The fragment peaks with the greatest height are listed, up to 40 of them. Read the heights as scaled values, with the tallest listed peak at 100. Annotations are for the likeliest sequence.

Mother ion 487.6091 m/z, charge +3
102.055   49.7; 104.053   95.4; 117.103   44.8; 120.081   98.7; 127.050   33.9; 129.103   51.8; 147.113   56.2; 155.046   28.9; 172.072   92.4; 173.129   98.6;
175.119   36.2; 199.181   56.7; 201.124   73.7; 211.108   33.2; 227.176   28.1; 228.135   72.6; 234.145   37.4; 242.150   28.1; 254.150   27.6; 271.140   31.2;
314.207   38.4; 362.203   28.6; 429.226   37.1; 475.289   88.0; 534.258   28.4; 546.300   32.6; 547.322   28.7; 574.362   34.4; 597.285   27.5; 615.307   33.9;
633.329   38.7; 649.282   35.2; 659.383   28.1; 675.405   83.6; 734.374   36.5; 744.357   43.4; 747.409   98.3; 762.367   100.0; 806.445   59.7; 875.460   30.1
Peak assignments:
  147.113 y1
  234.145 y2
  362.203 y3
  475.289 y4
  574.362 y5
  675.405 y6
  806.445 y7
  172.072 b2
  271.140 b3
  129.103 y1-H2O
  155.046 b2-NH3
  314.207 SLI internal
  104.053 imm. M
Candidates: {"GNVASLIMTVLQSK": 0.99}
Formula: C63H113N17O20S
Mass error: -0.9 ppm
Share of listed intensity explained: 36%
Backbone bonds with an ion: 9 of 13
Protein: Plexin-A4 (PLXNA4, Q9HCM2)
Location: 1384-1397
Organism: Homo sapiens

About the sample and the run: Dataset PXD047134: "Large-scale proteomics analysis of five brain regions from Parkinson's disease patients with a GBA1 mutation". The sample comes from Homo sapiens. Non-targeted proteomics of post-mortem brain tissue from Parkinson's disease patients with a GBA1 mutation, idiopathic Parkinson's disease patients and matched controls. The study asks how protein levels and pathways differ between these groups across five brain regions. The proteins had been digested by trypsin. These are HCD spectra acquired on Q Exactive HF.